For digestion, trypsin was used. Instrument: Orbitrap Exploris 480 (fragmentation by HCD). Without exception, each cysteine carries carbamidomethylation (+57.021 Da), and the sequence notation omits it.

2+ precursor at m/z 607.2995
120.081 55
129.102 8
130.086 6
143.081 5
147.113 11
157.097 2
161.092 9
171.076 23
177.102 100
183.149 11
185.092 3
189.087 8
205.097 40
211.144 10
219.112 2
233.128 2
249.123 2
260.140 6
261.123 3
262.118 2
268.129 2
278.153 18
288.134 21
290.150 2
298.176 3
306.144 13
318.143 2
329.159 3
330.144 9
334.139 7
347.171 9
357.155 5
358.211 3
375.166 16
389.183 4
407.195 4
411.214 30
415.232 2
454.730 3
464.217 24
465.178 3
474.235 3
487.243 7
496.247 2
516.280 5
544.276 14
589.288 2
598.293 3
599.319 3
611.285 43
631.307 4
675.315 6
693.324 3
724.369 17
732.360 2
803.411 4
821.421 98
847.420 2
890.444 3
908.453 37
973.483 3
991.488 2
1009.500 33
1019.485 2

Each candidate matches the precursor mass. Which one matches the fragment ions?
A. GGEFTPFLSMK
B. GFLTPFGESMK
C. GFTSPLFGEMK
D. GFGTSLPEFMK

C - GFTSPLFGEMK.

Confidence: 99%
Interpreted peaks: {"immonium F": 120.081, "y1-H2O": 129.102, "y1-NH3": 130.086, "y1": 147.113, "internal SP-CO": 157.097, "internal TS-CO": 161.092, "internal TS-H2O": 171.076, "a2": 177.102, "internal PL-CO": 183.149, "internal SP": 185.092, "internal TS": 189.087, "b2": 205.097, "internal PL": 211.144, "internal FT": 249.123, "y2-NH3": 261.123, "y2": 278.153, "b3-H2O": 288.134, "internal SPL": 298.176, "b3": 306.144, "internal FGE": 334.139, "internal PLF": 358.211, "b4-H2O": 375.166, "y3-H2O": 389.183, "y3": 407.195, "y7++": 411.214, "internal PLFG": 415.232, "y8++": 454.730, "y4": 464.217, "internal FGEM": 465.178, "y9-H2O++": 496.247, "internal PLFGE": 544.276, "parent-H2O++": 598.293, "y5": 611.285, "internal PLFGEM": 675.315, "y6": 724.369, "y7-H2O": 803.411, "y7": 821.421, "y8-H2O": 890.444, "y8": 908.453, "y9-H2O": 991.488, "y9": 1009.500}